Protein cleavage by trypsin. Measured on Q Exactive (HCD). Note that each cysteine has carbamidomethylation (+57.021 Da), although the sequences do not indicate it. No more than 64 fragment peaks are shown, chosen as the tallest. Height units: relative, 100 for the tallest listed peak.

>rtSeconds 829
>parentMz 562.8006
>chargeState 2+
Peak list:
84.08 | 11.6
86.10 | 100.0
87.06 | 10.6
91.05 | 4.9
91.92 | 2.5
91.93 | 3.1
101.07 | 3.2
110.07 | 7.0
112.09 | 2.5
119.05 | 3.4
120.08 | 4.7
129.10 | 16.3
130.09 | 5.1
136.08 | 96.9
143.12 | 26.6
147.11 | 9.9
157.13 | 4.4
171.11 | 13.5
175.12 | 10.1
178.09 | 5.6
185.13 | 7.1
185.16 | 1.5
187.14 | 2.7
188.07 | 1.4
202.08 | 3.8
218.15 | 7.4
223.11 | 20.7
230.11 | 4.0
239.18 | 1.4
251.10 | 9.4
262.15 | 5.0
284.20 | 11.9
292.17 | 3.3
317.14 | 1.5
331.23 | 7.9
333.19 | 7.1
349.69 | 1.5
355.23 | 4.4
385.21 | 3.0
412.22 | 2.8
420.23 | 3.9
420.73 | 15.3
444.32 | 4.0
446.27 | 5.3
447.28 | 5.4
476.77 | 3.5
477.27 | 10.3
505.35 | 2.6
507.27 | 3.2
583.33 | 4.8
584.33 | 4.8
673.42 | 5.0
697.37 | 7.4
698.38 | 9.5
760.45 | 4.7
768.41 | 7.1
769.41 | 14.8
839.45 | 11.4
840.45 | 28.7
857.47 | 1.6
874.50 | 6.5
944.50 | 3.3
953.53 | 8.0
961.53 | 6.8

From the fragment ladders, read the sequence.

The precursor has m/z 562.8006 and charge 2+, which gives a neutral mass of 1123.587 Da.

y ions in order from the C-terminus, measured from water plus a proton (19.018):
y1 147.11: +128.09 = K
y2 218.15: +71.04 = A
y3 331.23: +113.08 = L/I
y4 444.32: +113.09 = L/I
y6 673.42: +229.10 = a gap that may be Q + T (this step gives no order)
y7 760.45: +87.03 = S
y8 874.50: +114.05 = N
y9 961.53: +87.03 = S
Step from the final y ion to the whole peptide (MH+): 163.06 = Y

These singly charged ions give only part of the sequence: YSNS<gap 229.10>LLAK. Mass does not tell L from I, so L stands for either.

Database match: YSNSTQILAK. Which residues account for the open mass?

Gap 229.10 -> TQ (229.106)
Calculated mass 1123.587 Da; observed 1123.587 Da.

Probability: 0.99
Assignments: y1 +K = 147.11; y2 +A = 218.15; y3 +L = 331.23; y4 +I = 444.32; y6 +TQ = 673.42; y7 +S = 760.45; y8 +N = 874.50; y9 +S = 961.53; b2 +YS = 251.10; y1-18 = 129.10; y1-17 = 130.09; y8-17 = 857.47; y9-17 = 944.50; a2 = 223.11; internal-LA-28 = 157.13; internal-LA = 185.13; internal-SN = 202.08; internal-TQ = 230.11; internal-STQ = 317.14; imm(K-17) = 84.08; imm(L/I) = 86.10; imm(N) = 87.06; imm(Q) = 101.07; imm(Y) = 136.08
Probable second peptide in the scan: GLIAANHLASR [z=2] - b2 = 171.11; y1 = 175.12; y2 = 262.15; b3 = 284.20; y3 = 333.19; b4 = 355.23; y4 = 446.27; y5 = 583.33; y6 = 697.37; y7 = 768.41; y8 = 839.45